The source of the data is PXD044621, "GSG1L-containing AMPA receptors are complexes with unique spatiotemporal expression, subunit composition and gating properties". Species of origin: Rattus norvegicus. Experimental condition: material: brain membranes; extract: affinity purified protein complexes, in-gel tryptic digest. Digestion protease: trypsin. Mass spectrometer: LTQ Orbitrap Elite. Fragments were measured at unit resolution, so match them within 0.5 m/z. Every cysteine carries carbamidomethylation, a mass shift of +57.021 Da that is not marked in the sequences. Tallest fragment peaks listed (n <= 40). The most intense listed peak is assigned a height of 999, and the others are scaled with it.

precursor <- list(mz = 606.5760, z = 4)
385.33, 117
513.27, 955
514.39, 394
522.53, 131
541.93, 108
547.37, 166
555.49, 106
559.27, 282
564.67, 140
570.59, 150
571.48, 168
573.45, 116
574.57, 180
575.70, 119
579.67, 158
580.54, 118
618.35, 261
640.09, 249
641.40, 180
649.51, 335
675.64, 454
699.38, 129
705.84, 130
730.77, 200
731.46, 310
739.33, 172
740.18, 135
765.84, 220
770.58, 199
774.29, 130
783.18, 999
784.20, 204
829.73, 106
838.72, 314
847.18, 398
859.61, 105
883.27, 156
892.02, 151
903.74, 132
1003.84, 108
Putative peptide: KAAM(+15.99)EALQSQALHATSQQPLRK (prob. 0.99)
PTMs: oxidation on M4
Theoretical neutral mass: 2422.2751 Da
Precursor mass error: -0.1 ppm
Matched intensity: 59%
Source protein: Septin-8 (Septin8, B0BNF1)
Protein positions: 402-423
Observed mass: 2422.275 Da
Order not shown by the fragments: K1-M4, L12-S16, P19-K22
Fragment matches: y6²⁺ (385.33), y4 (513.27), y4 isotope (514.39), y14³⁺ (522.53), b5 (547.37), b11²⁺ (573.45), b6 (618.35), y11²⁺ (640.09), y5 (641.40), y12²⁺ (675.64), b7 (731.46), y13²⁺ (739.33), y14²⁺ (783.18), y15²⁺ (847.18), b8 (859.61), b17²⁺ (892.02), y16²⁺ (903.74), y18²⁺ (1003.84)